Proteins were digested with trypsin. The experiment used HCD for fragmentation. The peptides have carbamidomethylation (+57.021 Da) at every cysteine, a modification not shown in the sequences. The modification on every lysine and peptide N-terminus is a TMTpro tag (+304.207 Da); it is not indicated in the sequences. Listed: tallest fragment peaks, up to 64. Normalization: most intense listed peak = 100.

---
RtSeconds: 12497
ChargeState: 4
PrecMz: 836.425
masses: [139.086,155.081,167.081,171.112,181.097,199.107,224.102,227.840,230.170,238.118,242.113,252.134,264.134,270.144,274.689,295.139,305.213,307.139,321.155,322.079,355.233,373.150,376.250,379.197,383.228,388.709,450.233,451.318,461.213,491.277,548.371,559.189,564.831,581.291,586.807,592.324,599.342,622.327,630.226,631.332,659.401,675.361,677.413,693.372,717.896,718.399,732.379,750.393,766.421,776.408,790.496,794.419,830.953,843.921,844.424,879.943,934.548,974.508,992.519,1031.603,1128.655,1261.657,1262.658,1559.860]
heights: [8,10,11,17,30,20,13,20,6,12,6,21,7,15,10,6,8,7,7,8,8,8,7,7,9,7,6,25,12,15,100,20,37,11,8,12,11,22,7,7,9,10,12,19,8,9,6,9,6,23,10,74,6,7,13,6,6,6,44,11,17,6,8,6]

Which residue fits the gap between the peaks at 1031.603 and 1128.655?
With a residue mass of 97.053, proline (P) matches the gap of 97.052.

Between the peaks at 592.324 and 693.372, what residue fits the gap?
Spacing 101.048 -> threonine (T), residue mass 101.048.

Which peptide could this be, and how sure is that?
ADTTTPTPTAILAPGS(+79.97)PAS(+79.97)PPGSLEPK (95%)

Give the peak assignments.
451.318 = y1 +K | 548.371 = y2 +P | 274.689 = y2²⁺ | 677.413 = y3 +E | 790.496 = y4 +L | 934.548 = y6 +GS | 1031.603 = y7 +P | 1128.655 = y8 +P | 564.831 = y8²⁺ | 732.379 = y11²⁺ +PAS(+79.97) | 376.250 = b1 +A | 491.277 = b2 +D | 592.324 = b3 +T | 693.372 = b4 +T | 794.419 = b5 +T | 992.519 = b7 +PT | 1261.657 = b10 +PTA | 659.401 = y3-H2O | 599.342 = y9-H3PO4²⁺ | 843.921 = y14-H3PO4²⁺ | 675.361 = b4-H2O | 776.408 = b5-H2O | 974.508 = b7-H2O | 766.421 = a5 | 155.081 = int. PG | 171.112 = int. TP-CO | 181.097 = int. TP-H2O | 199.107 = int. TP | 224.102 = int. PGS-H2O | 242.113 = int. PGS | 252.134 = int. PPG | 270.144 = int. PTA | 322.079 = int. PGS(+79.97) | 383.228 = int. PTAI | 581.291 = int. PPGSLE | 305.213 = whole tag | 844.424 = y14-H3PO4²⁺ M+1 | 1262.658 = b10 M+1

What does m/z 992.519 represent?
m/z 992.519 corresponds to b7, i.e. the first 7 residues (ADTTTPT), charge 1+.